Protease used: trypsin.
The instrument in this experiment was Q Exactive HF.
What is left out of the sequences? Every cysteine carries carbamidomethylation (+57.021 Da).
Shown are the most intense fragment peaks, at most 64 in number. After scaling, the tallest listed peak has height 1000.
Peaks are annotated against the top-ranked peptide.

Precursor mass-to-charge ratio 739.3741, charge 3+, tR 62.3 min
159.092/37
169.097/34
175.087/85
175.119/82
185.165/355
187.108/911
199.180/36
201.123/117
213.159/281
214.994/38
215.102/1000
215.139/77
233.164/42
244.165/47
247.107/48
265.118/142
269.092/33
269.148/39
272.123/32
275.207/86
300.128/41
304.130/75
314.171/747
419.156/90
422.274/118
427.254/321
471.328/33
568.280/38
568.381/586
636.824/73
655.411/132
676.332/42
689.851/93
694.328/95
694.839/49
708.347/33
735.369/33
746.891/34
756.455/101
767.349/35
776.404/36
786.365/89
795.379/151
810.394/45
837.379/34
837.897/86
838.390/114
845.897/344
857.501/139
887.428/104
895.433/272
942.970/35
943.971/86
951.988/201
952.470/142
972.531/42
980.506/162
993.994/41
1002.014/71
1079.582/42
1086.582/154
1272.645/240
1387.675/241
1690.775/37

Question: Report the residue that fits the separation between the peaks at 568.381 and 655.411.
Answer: The difference is 87.030, which corresponds to serine (S), residue mass 87.032.

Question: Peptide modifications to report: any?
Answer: Yes. Reportable: oxidation on W7.

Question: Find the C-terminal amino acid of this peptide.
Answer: The residue is lysine (K).

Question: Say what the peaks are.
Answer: [(275.207, "y2 +KK"), (471.328, "y4 +PV"), (568.381, "y5 +P"), (655.411, "y6 +S"), (756.455, "y7 +T"), (857.501, "y8 +T"), (972.531, "y9 +D"), (1086.582, "y10 +N"), (1272.645, "y12 +GE"), (636.824, "y12^2+"), (1387.675, "y13 +D"), (694.328, "y13^2+"), (795.379, "y14^2+ +W(+15.99)"), (1690.775, "y15 +T"), (845.897, "y15^2+"), (895.433, "y16^2+ +V"), (951.988, "y17^2+ +L"), (215.102, "b2 +DV"), (314.171, "b3 +V"), (427.254, "b4 +L"), (786.365, "y14-H2O^2+"), (837.379, "y15-NH3^2+"), (942.970, "y17-H2O^2+"), (187.108, "a2"), (185.165, "internal VL-CO"), (201.123, "internal VT"), (213.159, "internal VL"), (304.130, "internal TW(+15.99)"), (419.156, "internal TW(+15.99)D"), (422.274, "internal PPVK"), (159.092, "Imm-W")]

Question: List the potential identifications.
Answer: DVVLVTW(+15.99)DGENDTTSPPVKK - 90%

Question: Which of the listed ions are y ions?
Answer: y2, y4, y5, y6, y7, y8, y9, y10, y12, y13, y14, y15, y16 and y17.

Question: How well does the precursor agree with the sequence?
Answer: Error -0.2 ppm vs. calculated m/z 739.3742.